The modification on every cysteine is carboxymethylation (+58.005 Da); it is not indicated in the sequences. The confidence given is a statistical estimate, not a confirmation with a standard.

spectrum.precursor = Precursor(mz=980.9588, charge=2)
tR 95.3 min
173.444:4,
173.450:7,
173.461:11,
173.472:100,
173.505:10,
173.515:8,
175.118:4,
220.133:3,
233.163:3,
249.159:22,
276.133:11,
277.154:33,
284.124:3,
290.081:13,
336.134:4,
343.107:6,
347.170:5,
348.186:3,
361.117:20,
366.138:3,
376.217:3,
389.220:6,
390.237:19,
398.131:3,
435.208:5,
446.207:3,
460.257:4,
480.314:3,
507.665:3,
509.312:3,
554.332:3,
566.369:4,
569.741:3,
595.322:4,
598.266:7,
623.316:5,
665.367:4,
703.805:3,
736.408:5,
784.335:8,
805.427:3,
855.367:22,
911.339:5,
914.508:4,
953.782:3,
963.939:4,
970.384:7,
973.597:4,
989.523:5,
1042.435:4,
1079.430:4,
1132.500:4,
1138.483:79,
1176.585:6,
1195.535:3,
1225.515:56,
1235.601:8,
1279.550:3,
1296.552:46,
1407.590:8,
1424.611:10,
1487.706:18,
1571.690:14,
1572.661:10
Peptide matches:
- LYIFQASPADAGEYVCR [99%]
PTMs: only the fixed ones
Molecular formula: C88H129N21O28S
Fragment annotation: 175.12 = y1+, 249.16 = a2+, 276.13 = FQ internal, 277.15 = b2+, 284.12 = PAD internal, 336.13 = y2+, 347.17 = FQA internal, 389.22 = IFQ internal, 390.24 = b3+, 435.21 = y3+, 460.26 = IFQA internal, 569.74 = y10++, 598.27 = y4+, 665.37 = b5+, 703.81 = y13-H2O++, 736.41 = b6+, 784.34 = y6+, 805.43 = b7-H2O+, 855.37 = y7+, 970.38 = y8+, 1138.48 = y10+, 1225.52 = y11+, 1296.55 = y12+, 1407.59 = y13-NH3+, 1424.61 = y13+, 1571.69 = y14+

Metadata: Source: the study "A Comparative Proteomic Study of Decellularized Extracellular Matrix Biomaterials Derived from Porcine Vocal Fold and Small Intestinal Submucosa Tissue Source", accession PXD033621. Species: Sus scrofa. Conditions of this sample: material: vocal fold; treatment: native (not decellularized). Digestion enzyme: trypsin. Recorded on Orbitrap Fusion.